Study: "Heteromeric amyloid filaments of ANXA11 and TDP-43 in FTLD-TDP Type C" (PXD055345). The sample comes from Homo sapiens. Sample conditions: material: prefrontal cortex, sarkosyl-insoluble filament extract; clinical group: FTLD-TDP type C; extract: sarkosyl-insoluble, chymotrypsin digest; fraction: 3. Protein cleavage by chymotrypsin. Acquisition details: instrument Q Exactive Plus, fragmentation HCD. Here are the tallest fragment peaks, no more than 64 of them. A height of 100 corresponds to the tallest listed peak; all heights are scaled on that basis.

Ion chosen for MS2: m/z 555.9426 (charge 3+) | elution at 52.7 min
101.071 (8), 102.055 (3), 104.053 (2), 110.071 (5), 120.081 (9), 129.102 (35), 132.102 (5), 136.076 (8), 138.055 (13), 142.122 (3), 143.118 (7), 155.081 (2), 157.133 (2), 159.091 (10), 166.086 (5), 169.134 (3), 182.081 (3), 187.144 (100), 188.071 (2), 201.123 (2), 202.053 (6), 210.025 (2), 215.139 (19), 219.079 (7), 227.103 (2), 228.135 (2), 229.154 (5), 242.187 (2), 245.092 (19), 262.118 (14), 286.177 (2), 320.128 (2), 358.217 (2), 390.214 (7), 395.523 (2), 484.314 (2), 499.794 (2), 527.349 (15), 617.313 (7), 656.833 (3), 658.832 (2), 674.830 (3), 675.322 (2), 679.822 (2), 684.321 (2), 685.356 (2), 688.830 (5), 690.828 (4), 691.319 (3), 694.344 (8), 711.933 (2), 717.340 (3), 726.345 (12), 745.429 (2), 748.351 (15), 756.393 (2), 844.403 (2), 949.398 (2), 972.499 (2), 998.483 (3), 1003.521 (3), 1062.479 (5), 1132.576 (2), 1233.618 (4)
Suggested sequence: TLAM(+15.99)TEEEKNIKWG (prob. 0.99)
Mods: oxidation on M4
Chemical formula: C72H116N18O25S
Precursor mass error: -1.2 ppm
Cleavages seen: 7 of 13
Species: Homo sapiens
Observed mass: 1664.806 Da
Fragment annotation:
102.055 → imm E
104.053 → imm M
159.091 → imm W
187.144 → a2
215.139 → b2
219.079 → internal AM(+15.99)
228.135 → internal NI
242.187 → internal IK
262.118 → y2
286.177 → b3
320.128 → internal AM(+15.99)T
390.214 → y3
617.313 → y10²⁺
658.832 → y11-CH4SO²⁺
690.828 → y11²⁺
694.344 → b12-NH3²⁺
717.340 → y12-H2O²⁺
726.345 → y12²⁺
745.429 → y6
1003.521 → y8
1233.618 → y10